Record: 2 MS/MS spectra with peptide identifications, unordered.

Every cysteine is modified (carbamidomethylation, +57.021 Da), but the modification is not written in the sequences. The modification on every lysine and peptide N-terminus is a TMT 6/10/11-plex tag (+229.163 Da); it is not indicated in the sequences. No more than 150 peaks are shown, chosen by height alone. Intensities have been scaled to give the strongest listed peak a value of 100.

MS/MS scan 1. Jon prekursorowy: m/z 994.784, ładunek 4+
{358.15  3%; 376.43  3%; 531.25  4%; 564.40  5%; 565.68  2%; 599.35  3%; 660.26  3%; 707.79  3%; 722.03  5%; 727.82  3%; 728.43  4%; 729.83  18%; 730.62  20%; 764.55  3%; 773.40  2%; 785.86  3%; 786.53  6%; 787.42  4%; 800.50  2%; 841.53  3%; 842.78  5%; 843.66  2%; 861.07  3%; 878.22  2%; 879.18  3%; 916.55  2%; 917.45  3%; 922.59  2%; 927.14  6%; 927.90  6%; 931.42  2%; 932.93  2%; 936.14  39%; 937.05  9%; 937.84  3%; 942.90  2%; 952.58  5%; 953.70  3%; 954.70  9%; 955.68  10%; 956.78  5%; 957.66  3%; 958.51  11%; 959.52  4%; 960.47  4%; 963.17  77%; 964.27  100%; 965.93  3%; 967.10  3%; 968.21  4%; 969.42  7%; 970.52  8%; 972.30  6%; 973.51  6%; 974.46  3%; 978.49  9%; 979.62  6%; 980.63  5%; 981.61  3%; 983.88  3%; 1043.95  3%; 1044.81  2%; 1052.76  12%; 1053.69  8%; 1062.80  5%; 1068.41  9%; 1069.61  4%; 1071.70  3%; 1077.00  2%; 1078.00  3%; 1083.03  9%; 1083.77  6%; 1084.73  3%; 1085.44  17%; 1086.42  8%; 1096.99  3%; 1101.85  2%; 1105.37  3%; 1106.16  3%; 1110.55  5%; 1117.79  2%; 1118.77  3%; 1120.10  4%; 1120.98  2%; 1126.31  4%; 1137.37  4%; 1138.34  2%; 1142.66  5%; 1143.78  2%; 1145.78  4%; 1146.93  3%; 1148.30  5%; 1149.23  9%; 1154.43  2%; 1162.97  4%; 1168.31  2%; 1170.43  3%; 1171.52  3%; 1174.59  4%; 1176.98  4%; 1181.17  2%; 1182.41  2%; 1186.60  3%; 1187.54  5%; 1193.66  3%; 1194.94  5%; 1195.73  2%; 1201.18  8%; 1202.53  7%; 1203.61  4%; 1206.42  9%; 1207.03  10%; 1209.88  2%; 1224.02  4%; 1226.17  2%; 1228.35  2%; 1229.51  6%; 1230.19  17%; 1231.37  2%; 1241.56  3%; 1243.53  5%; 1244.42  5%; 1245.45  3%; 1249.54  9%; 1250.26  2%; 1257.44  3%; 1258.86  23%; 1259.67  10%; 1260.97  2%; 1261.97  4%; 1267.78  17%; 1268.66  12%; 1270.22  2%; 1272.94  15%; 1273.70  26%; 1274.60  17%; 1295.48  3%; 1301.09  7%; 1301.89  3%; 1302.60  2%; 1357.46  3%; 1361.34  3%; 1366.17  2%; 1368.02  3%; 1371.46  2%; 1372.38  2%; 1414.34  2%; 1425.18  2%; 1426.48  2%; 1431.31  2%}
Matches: {"QLQELEDKQNADISAMQDTINKLENELR isolated at M+2": "near certain"}
Order not shown by the fragments: L2-Q3, K8-D12, I13-D18, T19-K22, N25-R28
Assignments:
ion	m/z
y4	531.25
y5	660.26
y6	773.40
y10 2+	729.83
y16 2+	1052.76
y21 3+	964.27
y24 3+	1083.03
y27 3+	1206.42
b1	358.15
b3	599.35
b4	728.43
b5	841.53
b6	970.52
b7	1085.44
b12 2+	936.14
b18 2+	1258.86
b18-H2O 2+	1249.54
b7 isotope	1086.42

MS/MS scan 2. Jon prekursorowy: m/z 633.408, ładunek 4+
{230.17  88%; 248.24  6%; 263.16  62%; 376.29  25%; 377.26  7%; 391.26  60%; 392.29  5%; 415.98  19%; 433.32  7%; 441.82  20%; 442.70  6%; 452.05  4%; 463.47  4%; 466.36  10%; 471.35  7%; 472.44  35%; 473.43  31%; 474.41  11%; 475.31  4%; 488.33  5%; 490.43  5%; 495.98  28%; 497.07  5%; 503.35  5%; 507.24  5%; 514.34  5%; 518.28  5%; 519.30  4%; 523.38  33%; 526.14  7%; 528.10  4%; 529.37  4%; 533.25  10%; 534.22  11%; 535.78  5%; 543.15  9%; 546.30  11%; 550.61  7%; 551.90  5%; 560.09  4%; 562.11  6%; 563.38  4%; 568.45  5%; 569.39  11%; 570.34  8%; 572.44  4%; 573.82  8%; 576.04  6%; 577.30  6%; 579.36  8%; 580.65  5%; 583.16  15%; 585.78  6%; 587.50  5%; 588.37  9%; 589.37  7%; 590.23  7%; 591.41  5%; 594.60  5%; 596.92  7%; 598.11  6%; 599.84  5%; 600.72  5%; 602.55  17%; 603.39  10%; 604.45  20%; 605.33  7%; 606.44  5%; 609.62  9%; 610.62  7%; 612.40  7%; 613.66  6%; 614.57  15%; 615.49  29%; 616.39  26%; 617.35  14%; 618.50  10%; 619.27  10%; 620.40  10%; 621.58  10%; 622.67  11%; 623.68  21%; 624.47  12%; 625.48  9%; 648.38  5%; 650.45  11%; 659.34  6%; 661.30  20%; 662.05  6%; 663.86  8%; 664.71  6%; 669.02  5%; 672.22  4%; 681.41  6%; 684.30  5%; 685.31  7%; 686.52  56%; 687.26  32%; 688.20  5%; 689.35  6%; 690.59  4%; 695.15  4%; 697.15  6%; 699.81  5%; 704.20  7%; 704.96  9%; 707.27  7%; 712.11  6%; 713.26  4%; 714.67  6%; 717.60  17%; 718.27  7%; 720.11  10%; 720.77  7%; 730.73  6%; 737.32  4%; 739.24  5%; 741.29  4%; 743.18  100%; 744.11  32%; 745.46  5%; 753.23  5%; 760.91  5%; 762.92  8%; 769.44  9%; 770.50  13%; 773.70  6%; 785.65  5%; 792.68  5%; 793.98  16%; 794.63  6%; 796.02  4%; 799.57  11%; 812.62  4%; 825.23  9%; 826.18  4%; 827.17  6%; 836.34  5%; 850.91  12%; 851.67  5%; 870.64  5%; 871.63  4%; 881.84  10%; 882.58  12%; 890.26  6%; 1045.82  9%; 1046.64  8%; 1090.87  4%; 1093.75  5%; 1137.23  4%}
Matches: {"LQVAQLYPIAIFIKPK isolated at M+1": "near certain"}
Order not shown by the fragments: L1-Q2, V3-Q5, P8-A10, I11-F12, K14-P15
Assignments:
ion	m/z
y1	376.29
y3 2+	415.98
y4 2+	472.44
y6 2+	602.55
y9 2+	743.18
y9 3+	495.98
y14 3+	687.26
b2	471.35
b5	769.44
b6	882.58
b7	1045.82
b7 2+	523.38
b10 2+	663.86
b12 2+	793.98
b13 2+	850.91
y1 isotope	377.26

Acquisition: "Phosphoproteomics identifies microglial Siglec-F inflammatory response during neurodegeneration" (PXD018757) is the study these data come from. This sample is of Mus musculus origin. The peptides come from proteins digested with trypsin. The fragments were produced by CID. The fragment scans are low resolution (about ±0.5 m/z).